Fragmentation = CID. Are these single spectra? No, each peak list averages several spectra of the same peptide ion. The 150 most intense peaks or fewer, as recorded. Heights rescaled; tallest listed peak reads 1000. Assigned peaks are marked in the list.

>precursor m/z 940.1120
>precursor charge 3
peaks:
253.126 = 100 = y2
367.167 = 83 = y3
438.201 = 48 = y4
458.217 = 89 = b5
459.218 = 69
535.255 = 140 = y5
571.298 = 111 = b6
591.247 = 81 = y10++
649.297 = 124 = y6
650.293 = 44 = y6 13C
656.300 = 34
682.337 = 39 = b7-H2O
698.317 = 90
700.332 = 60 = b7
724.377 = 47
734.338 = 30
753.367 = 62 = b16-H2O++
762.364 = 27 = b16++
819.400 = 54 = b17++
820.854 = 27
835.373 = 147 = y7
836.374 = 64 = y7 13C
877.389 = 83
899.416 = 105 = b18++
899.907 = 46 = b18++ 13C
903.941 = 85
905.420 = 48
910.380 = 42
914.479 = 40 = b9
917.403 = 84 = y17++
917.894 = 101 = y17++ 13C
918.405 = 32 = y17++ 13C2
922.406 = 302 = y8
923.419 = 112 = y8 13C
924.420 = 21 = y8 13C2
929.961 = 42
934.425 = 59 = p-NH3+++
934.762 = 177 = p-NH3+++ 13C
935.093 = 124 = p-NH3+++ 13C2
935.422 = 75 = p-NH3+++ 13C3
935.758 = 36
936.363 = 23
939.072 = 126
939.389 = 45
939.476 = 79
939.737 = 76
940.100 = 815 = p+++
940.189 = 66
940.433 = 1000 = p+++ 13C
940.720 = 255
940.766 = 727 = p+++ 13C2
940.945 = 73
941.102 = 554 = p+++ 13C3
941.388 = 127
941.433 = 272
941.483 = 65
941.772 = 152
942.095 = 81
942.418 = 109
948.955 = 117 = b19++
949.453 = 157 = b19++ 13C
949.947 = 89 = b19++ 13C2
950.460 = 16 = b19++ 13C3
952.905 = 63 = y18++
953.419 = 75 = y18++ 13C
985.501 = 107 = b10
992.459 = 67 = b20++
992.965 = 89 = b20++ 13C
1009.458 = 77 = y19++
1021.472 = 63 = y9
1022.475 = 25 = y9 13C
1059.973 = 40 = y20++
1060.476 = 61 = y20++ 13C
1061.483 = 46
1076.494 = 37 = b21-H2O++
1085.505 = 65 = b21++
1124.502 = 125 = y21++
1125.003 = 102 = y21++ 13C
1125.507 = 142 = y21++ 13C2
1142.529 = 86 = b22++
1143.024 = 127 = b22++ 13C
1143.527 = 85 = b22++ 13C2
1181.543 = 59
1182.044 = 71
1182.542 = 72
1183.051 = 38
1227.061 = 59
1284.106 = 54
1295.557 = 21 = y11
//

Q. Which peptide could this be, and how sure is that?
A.
  ATGDLIETLAGHSGTVNC[+57.0215]VSWNPANPH: confident

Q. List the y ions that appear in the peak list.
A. y2, y3, y4, y5, y6, y7, y8, y9, y10, y11, y17, y18, y19, y20 and y21.